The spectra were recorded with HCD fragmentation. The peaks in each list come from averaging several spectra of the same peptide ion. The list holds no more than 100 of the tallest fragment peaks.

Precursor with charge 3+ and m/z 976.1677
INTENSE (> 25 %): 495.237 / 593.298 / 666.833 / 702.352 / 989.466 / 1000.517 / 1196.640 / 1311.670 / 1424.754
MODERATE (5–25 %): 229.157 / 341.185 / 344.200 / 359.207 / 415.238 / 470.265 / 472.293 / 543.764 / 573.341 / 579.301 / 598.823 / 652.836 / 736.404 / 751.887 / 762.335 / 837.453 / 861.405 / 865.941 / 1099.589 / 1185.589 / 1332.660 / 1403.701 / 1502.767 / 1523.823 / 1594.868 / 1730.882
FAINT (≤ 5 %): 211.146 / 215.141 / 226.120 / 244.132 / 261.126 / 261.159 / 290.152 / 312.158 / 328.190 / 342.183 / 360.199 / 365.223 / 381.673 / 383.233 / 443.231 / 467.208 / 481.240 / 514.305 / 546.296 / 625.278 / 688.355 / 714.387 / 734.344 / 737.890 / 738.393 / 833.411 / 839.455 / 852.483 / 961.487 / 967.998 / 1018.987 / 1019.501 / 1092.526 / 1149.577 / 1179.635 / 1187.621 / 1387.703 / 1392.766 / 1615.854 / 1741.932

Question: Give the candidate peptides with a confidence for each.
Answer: Q(pyro)AFHSAHVQPVFAVLDPVYTYTLPSR (0.99)

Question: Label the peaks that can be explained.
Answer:
- 359.207: y3
- 472.293: y4
- 573.341: y5
- 736.404: y6
- 837.453: y7
- 1000.517: y8
- 1099.589: y9
- 1196.640: y10
- 598.823: y10++
- 1311.670: y11
- 1424.754: y12
- 1523.823: y13
- 1594.868: y14
- 1741.932: y15
- 467.208: b4
- 625.278: b6
- 762.335: b7
- 381.673: b7++
- 861.405: b8
- 989.466: b9
- 495.237: b9++
- 543.764: b10++
- 1185.589: b11
- 593.298: b11++
- 1332.660: b12
- 666.833: b12++
- 1403.701: b13
- 702.352: b13++
- 1502.767: b14
- 751.887: b14++
- 1615.854: b15
- 1730.882: b16
- 865.941: b16++
- 342.183: y3-NH3
- 734.344: a7
- 833.411: a8
- 211.146: internal LP
- 215.141: internal TL
- 226.120: internal QP
- 312.158: internal DPV
- 328.190: internal VLD
- 344.200: internal PVF
- 360.199: internal PVY
- 415.238: internal PVFA
- 514.305: internal PVFAV

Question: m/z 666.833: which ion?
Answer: At m/z 666.833 the ion is b12++, which denotes the first 12 residues (QAFHSAHVQPVF), charge 2+.

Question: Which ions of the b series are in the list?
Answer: b4, b6, b7, b8, b9, b10, b11, b12, b13, b14, b15 and b16.

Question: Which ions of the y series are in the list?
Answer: y3, y4, y5, y6, y7, y8, y9, y10, y11, y12, y13, y14 and y15.